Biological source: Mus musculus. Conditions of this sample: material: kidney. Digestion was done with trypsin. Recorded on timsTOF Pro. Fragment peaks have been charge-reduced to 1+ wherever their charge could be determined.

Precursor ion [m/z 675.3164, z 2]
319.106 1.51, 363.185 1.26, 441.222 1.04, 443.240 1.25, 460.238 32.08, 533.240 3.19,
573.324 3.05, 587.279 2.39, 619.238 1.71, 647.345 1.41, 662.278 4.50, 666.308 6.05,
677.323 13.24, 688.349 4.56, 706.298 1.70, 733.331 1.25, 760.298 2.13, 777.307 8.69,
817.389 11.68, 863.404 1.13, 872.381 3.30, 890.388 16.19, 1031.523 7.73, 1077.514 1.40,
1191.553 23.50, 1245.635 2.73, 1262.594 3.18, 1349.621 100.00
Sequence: SAC(+57.02)K(+86.04)EDIPSEK (0.90)
Molecular formula: C55H92N14O23S; Bonds covered: 8 of 10; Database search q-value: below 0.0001
Peak annotations: 1349.621 is precursor | 460.238 is y4 | 1191.553 is y9 | 890.388 is b7 | 817.389 is y7 | 777.307 is b6 | 1031.523 is y8 | 666.308 is precursor-H2O++ | 688.349 is y6 | 662.278 is b5 | 872.381 is b7-H2O | 533.240 is b4 | 1262.594 is y10 | 573.324 is y5 | 587.279 is y9-H2O++ | 619.238 is internal-C(+57.02)K(+86.04)ED | 319.106 is b3 | 363.185 is y3